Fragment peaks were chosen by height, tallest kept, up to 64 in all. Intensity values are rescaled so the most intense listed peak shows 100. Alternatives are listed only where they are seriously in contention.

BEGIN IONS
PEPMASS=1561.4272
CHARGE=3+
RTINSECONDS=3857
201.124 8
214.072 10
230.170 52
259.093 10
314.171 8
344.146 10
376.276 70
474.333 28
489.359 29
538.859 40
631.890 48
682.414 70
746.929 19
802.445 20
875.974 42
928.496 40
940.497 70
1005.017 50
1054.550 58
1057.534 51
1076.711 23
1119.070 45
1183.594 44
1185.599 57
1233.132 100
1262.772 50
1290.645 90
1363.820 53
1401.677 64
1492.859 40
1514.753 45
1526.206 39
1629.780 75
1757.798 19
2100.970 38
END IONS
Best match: [Acetyl]-MADIDNK[TMT6plex]EQSELDQDLDDVEEVEEEETGEETK[TMT6plex]LK[TMT6plex], fairly confident, 90%
PTMs: acetylation on the N-terminus, a TMT 6/10/11-plex tag on K7, a TMT 6/10/11-plex tag on K32 and a TMT 6/10/11-plex tag on K34; Monoisotopic mass: 4681.2420 Da; Error: +3.8 ppm; Intensity explained: 51%; Backbone bonds with an ion: 11 of 33; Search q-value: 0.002
Ions assigned: y1+ 376.276, y2+ 489.359, y4++ 474.333, y5+ 1076.711, y5++ 538.859, y7+ 1262.772, y7++ 631.890, y8+ 1363.820, y8++ 682.414, y9+ 1492.859, y9++ 746.929, y11++ 875.974, y12++ 940.497, y14++ 1054.550, y15++ 1119.070, y10-H2O++ 802.445, internal EE 259.093, internal DID 344.146, whole tag 230.170

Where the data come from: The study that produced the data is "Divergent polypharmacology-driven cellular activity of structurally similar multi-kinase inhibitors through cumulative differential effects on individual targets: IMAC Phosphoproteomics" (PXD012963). Species of origin: Homo sapiens. The sample: strain: NCI-H1155; material: cells; health: lung cancer cell line; dose: 1 µM; time: 3 h; extract: IMAC phosphopeptide enrichment; tmt channels: DMSO vehicle, foretinib, cabozantinib (duplicates each). Proteolytic enzyme: trypsin. Instrument | Q Exactive.